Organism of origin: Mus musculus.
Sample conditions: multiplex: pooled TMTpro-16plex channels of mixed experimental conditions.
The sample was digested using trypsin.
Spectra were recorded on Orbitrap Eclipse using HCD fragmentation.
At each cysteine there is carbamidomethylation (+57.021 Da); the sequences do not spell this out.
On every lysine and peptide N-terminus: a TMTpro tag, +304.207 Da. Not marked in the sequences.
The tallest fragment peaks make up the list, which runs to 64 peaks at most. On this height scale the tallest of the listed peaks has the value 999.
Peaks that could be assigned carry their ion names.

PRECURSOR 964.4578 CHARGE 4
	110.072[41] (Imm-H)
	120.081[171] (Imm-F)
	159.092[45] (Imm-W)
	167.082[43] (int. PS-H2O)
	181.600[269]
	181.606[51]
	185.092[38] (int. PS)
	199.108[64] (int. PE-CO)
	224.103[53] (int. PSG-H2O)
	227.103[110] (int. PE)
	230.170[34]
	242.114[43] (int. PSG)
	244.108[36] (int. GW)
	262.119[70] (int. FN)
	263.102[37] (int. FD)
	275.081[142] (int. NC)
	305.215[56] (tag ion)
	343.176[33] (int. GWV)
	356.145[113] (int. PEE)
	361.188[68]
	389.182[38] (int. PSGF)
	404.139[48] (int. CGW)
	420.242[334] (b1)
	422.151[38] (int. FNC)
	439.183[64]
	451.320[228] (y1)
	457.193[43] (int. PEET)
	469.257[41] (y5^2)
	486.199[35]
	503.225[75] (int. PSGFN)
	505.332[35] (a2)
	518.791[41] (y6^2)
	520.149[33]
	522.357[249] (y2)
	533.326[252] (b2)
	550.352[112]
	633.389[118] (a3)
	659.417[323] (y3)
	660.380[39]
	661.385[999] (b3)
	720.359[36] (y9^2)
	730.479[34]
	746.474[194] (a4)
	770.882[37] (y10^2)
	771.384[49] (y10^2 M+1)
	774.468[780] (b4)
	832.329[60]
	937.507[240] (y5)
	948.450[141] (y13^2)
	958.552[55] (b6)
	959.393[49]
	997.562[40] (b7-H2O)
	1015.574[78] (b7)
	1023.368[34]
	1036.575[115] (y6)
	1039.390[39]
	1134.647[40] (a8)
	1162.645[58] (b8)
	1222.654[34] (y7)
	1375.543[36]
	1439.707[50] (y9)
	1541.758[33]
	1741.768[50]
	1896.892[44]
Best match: DLQLPSGFNCNFDFPEETCGWVYDHAK (near certain, 99%)
Chemical formula: C161[13C]14H250N38[15N]4O52S2 | Theoretical neutral mass: 3853.8002 Da | Explained intensity: 84% | From protein: Neuropilin-2 (Nrp2, O35375) | Protein's organism: Mus musculus | Measured neutral mass: 3853.802 Da